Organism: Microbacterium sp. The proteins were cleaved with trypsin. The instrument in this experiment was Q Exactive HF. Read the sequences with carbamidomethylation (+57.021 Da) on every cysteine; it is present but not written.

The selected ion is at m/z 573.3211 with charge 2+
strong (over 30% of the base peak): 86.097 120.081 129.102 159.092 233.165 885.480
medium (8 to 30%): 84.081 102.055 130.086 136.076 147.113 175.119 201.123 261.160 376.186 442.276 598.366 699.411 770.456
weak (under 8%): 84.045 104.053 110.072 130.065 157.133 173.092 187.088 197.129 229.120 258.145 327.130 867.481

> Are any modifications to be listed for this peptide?
No modification to report.

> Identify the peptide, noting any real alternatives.
FLDATGVPVAR
Estimated confidence: 99%

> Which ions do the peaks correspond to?
86.097 imm L/I, 120.081 imm F, 173.092 internal AT, 175.119 y1, 197.129 internal VP, 201.123 internal LD-CO, 229.120 internal LD, 233.165 a2, 258.145 internal TGV, 261.160 b2, 376.186 b3, 442.276 y4, 598.366 y6, 699.411 y7, 770.456 y8, 867.481 y9-H2O, 885.480 y9

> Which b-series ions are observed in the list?
b2 and b3.

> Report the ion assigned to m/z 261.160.
The m/z 261.160 peak is b2, meaning the first 2 residues (FL), charge 1+.